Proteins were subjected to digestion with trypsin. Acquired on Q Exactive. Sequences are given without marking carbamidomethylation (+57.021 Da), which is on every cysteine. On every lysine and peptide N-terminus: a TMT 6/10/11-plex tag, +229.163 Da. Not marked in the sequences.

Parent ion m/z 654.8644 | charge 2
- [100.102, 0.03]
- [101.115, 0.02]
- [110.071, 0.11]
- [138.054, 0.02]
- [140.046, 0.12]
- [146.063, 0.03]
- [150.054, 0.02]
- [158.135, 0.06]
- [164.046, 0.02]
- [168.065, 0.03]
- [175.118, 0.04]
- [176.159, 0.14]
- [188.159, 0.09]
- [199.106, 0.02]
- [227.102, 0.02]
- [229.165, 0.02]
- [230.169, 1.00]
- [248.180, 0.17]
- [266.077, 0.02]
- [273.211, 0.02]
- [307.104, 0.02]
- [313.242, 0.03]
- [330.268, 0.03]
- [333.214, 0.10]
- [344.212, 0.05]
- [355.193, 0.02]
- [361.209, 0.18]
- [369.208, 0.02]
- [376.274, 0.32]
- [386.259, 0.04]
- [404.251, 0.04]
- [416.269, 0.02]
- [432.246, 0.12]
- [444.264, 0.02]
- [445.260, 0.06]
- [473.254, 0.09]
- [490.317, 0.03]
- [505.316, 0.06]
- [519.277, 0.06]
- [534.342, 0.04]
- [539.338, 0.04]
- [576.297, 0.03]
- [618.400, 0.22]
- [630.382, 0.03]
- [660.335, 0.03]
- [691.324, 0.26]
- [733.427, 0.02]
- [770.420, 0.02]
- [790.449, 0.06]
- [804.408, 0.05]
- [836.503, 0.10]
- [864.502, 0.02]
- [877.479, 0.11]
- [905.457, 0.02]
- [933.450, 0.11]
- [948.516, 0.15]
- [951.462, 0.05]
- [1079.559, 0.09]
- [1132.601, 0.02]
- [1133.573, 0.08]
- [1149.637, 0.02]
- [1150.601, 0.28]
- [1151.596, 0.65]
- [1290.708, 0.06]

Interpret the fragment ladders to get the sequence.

The precursor ion (m/z 654.8644, charge 2+) has a neutral mass of 1307.714 Da.

y series from the C-terminal end, starting value H2O + H+ (19.018):
y1 376.274: +357.256 = K(+229.16)
y2 505.316: +129.042 = E
y3 618.400: +113.084 = L/I
y4 733.427: +115.027 = D
y5 790.449: +57.022 = G
y6 877.479: +87.030 = S
y7 948.516: +71.037 = A
What is left from the last y ion to MH+: 360.21 = M with the terminal +229.16

In the b series, reading runs from the N-terminus and begins at a proton (1.007):
b1 361.209: +360.202 = M with the terminal +229.16
b2 432.246: +71.037 = A
b3 519.277: +87.031 = S
b4 576.297: +57.020 = G
b5 691.324: +115.027 = D
b6 804.408: +113.084 = L/I
b7 933.450: +129.042 = E
From the last b ion to the whole peptide (MH+, less water): 357.26 = K(+229.16)

The spectrum is assigned to MASGDLEK, calculated mass 1307.716 Da. The ladders do not distinguish L from I.

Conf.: 0.99
Ion assignments: 376.27 y1, 505.32 y2, 618.40 y3, 733.43 y4, 790.45 y5, 877.48 y6, 948.52 y7, 361.21 b1, 432.25 b2, 519.28 b3, 576.30 b4, 691.32 b5, 804.41 b6, 933.45 b7, 333.21 a1, 404.25 a2, 905.46 a7, 230.17 tag ion